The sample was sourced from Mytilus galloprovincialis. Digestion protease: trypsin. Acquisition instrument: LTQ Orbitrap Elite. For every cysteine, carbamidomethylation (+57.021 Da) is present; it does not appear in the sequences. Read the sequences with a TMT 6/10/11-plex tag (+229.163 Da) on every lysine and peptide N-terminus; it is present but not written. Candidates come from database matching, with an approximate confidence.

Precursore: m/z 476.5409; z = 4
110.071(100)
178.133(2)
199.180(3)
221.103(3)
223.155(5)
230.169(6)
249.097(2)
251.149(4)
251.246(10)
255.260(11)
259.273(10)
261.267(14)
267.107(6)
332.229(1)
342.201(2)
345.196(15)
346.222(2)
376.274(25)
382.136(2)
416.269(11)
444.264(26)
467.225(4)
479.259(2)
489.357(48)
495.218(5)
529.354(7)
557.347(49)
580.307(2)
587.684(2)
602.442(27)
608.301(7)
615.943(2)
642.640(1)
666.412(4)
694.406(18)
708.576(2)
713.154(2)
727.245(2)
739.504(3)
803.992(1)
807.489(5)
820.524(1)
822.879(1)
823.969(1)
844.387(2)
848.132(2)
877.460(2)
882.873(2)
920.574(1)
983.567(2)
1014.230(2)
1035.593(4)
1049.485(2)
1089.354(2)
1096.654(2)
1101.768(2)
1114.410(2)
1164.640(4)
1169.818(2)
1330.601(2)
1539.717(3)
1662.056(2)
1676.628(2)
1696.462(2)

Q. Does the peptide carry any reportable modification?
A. No modification to report.

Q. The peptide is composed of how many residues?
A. It contains 12 residues.

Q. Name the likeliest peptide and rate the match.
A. DVLHLLDEHLLK
Confidence: very strong, 99%
Other candidates: n/a

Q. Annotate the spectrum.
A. 110.071 [imm. H], 223.155 [int. LH-CO], 230.169 [tag ion], 249.097 [int. EH-H2O], 251.149 [int. LH], 267.107 [int. EH], 342.201 [int. LLD], 345.196 [b1], 376.274 [y1], 382.136 [int. DEH], 416.269 [a2], 444.264 [b2], 479.259 [int. HLLD], 489.357 [y2], 495.218 [int. LDEH], 529.354 [a3], 557.347 [b3], 602.442 [y3], 666.412 [a4], 694.406 [b4], 739.504 [y4], 807.489 [b5], 920.574 [b6], 983.567 [y6], 1035.593 [b7], 1096.654 [y7], 1164.640 [b8]